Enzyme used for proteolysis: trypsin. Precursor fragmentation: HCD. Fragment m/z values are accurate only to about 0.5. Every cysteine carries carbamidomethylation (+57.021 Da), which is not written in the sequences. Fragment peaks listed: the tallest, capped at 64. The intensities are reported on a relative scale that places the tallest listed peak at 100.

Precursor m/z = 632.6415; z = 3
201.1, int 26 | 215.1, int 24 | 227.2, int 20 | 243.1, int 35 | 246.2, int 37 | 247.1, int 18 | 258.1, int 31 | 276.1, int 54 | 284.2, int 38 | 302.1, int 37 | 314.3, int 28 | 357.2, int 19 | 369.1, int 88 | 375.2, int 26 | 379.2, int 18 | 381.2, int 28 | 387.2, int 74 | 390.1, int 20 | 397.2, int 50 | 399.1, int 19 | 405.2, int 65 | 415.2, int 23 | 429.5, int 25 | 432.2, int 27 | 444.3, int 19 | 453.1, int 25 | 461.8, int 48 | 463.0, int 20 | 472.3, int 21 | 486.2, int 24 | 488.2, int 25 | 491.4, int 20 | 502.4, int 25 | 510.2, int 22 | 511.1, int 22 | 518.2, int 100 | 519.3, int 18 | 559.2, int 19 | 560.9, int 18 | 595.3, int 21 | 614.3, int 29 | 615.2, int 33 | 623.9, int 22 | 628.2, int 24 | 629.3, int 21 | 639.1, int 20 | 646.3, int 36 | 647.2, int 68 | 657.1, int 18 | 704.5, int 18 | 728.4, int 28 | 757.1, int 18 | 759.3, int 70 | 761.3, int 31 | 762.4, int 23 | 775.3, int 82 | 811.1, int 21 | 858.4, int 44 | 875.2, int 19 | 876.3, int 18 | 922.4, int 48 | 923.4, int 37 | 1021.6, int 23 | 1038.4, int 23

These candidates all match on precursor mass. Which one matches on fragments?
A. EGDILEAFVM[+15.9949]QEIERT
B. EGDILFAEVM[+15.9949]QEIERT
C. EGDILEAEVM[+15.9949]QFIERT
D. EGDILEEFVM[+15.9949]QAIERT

A, peptide EGDILEAFVM[+15.9949]QEIERT.

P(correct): 99%
Explained peaks: 276.1 [y2], 405.2 [y3], 518.2 [y4], 647.2 [y5], 775.3 [y6], 922.4 [y7], 461.8 [y7++], 511.1 [y8++], 302.1 [b3], 415.2 [b4], 657.1 [b6], 728.4 [b7], 488.2 [b9++], 811.1 [b14++], 502.4 [y8-H2O++], 510.2 [b5-H2O], 519.3 [y4 M+1]